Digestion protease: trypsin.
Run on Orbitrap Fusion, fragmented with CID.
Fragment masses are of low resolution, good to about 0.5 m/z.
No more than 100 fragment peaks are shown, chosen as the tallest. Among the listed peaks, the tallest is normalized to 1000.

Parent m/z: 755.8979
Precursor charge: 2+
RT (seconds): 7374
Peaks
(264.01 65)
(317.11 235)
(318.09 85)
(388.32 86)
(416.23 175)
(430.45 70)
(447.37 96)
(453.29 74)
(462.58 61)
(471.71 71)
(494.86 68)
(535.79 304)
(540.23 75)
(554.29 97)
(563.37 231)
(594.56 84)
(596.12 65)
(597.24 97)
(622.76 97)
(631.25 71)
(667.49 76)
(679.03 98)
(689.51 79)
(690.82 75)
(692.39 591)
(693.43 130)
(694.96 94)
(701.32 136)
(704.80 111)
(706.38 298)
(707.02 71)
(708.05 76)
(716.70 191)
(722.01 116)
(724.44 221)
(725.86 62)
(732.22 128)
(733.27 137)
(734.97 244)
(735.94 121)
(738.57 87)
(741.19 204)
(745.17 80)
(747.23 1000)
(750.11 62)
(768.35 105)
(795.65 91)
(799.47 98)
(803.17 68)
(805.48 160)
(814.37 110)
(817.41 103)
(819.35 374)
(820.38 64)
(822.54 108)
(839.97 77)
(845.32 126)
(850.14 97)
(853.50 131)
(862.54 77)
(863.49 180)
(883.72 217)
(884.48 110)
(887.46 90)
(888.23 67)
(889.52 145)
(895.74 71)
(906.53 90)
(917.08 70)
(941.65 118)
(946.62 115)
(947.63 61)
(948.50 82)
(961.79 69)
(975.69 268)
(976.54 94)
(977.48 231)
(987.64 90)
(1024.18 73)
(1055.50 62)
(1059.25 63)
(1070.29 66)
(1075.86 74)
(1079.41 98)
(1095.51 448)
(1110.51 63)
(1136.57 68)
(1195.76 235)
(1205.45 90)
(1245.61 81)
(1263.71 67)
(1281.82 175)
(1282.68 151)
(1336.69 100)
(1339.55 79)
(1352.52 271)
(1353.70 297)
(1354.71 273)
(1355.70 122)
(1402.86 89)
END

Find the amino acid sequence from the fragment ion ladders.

The neutral mass is 1509.781 Da for the 2+ precursor at m/z 755.8979.

The y-ion series, read from the C-terminus, with a start of 19.018 (water plus a proton):
y? 706.38: +687.36 = residues left unassigned
y? 819.35: +112.97 = L/I
y? 948.50: +129.15 = E
y? 1095.51: +147.01 = F
Step from the final y ion to the whole peptide (MH+): 415.28 = tentatively W, or A + D, or E + G, or S + V, after taking off the terminal +229.16, order unknown

b series (read from the N-terminus; start 1.007, a proton):
b1 317.11: +316.10 = S with the terminal +229.16
b2 416.23: +99.12 = V
b3 563.37: +147.14 = F
b4 692.39: +129.02 = E
b5 805.48: +113.09 = L/I
b6 862.54: +57.06 = G
b7 975.69: +113.15 = L/I
b? 1336.69: +361.00 = residues left unassigned
From the last b ion up to MH+ less water: 156.09 = R

Combined: (tmt)-SVFELGL(361.00 Da)R. These steps give only the mass of each gap. Any L could be I.

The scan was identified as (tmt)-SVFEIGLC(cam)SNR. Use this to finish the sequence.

C(cam)SN weighs 361.106, for the gap of 361.00.
The peptide's calculated mass is 1509.781 Da.

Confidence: almost certain, 99%
Peak identities:
m/z 706.38: y6+
m/z 819.35: y7+
m/z 948.50: y8+
m/z 1095.51: y9+
m/z 317.11: b1+
m/z 416.23: b2+
m/z 563.37: b3+
m/z 692.39: b4+
m/z 805.48: b5+
m/z 862.54: b6+
m/z 975.69: b7+
m/z 1336.69: b10+
m/z 631.25: y5-H2O+
m/z 388.32: a2+
m/z 747.23: prec-H2O++
m/z 693.43: b4+ isotope
m/z 820.38: y7+ isotope
m/z 976.54: b7+ isotope